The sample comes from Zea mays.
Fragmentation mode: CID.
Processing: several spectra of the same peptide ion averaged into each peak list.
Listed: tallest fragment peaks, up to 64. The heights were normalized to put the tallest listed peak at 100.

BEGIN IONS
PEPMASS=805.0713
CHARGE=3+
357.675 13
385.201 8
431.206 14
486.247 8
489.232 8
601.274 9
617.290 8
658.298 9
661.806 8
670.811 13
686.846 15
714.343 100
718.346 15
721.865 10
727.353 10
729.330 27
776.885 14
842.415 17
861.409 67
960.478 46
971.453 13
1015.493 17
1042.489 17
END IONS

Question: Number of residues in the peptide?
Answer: The peptide is 23 residues long.

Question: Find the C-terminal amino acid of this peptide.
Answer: R = arginine.

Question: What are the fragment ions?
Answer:
489.232  y(4)
617.290  y(5) +Q
714.343  y(6) +P
357.675  y(6) 2+
861.409  y(7) +F
431.206  y(7) 2+
960.478  y(8) +V
721.865  y(13) 2+
385.201  b(4)
486.247  b(5) +T
601.274  b(6) +D
658.298  b(7) +G
729.330  b(8) +A
842.415  b(9) +I
971.453  b(10) +E
1042.489  b(11) +A

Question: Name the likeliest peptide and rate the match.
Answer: GVEVTDGAIEAPNSIVFPQAENR (confident, 99%)

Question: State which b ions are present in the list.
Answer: b4, b5, b6, b7, b8, b9, b10 and b11.

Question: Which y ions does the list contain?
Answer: y4, y5, y6, y7, y8 and y13.